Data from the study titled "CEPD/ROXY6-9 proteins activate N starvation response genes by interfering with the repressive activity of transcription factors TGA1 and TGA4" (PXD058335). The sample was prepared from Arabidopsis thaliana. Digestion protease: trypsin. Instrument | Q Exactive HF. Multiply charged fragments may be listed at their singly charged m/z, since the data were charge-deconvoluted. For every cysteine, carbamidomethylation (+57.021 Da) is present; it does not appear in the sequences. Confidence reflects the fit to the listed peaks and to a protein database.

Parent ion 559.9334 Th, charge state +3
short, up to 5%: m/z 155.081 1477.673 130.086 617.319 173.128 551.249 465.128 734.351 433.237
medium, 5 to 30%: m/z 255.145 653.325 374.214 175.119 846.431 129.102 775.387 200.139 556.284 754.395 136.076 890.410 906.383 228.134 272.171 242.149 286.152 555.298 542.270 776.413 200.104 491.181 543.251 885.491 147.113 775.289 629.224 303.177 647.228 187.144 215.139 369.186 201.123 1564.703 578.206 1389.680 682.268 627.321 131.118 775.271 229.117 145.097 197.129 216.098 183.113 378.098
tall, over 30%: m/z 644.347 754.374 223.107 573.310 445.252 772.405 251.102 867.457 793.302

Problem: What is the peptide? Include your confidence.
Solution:
* IDDM(ox)SSQLQAQAAQR (very high, 99%)

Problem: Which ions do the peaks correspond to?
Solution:
175.119  y1
303.177  y2
374.214  y3
445.252  y4
573.310  y5
644.347  y6
772.405  y7
885.491  y8
1564.703  y14
229.117  b2
491.181  b4
578.206  b5
793.302  b7
906.383  b8
286.152  y2-NH3
556.284  y5-NH3
627.321  y6-NH3
647.228  b6-H2O
775.289  b7-H2O
201.123  a2
200.104  internal-QA
216.098  internal-SQ
242.149  internal-QL
378.098  internal-DDM(ox)
465.128  internal-DDM(ox)S

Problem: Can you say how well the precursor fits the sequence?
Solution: The mass error is -0.3 ppm, as the calculated m/z is 559.9335.

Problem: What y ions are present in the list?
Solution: y1, y2, y3, y4, y5, y6, y7, y8 and y14.

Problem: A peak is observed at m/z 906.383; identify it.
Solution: The peak at m/z 906.383 comes from b8, that is, the first 8 residues (IDDMSSQL), charge 1+.